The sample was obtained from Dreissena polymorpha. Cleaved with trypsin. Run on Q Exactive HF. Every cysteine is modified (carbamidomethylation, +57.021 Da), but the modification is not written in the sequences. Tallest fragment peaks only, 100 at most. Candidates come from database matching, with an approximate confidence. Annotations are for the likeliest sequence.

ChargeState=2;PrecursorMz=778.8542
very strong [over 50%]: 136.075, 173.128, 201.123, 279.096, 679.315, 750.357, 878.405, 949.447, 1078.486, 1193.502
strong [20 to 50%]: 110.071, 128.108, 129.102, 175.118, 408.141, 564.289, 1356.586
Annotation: imm. Y = 136.075, a2+ = 173.128, y1+ = 175.118, b2+ = 201.123, int(YD) = 279.096, int(YDE) = 408.141, y4+ = 564.289, y5+ = 679.315, y6+ = 750.357, y8+ = 949.447, y9+ = 1078.486, y10+ = 1193.502, y11+ = 1356.586
Rank 1: VTYDEAQADCKTR, 99%
Precursor mass error: +0.1 ppm | Matched intensity: 84% | Bond coverage: 8 of 12 | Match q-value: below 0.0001 | Protein match: C-type lectin domain-containing protein (DPMN_159138, A0A9D4IMM0) | Location: 53-65 | Species: Dreissena polymorpha | Neutral mass: 1555.694 Da | Order not shown by the fragments: V1-T2, A6-Q7, C10-T12